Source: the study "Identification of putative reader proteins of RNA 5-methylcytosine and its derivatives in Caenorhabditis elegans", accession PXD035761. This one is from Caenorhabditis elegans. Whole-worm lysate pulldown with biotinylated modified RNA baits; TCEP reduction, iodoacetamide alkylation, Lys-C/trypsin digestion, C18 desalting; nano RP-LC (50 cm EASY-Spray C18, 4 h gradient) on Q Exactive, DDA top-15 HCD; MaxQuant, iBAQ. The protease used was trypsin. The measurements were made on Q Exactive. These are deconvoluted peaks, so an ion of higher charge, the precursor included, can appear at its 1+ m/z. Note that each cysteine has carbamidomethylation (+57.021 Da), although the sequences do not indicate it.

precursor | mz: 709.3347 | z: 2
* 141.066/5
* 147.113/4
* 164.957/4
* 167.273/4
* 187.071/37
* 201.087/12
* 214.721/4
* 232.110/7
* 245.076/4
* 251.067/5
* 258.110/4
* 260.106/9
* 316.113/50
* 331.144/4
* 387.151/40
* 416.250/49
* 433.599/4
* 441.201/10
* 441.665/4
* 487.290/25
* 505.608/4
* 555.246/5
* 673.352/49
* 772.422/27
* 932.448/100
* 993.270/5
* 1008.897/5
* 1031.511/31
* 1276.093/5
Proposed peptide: ADEAVCVGEAPTAK (99%)
Calculated monoisotopic mass: 1416.6555 Da
Share of listed intensity explained: 87%
Bond coverage: 9 of 13
Specificity: one end was not made by the enzyme
Identified fragments: y1 (147.113), b2 (187.071), int(EA) (201.087), int(VC-CO) (232.110), int(DE) (245.076), int(GEA) (258.110), int(VC) (260.106), b3 (316.113), int(AVC) (331.144), b4 (387.151), y4 (416.250), y5 (487.290), y7 (673.352), y8 (772.422), y9 (932.448), y10 (1031.511)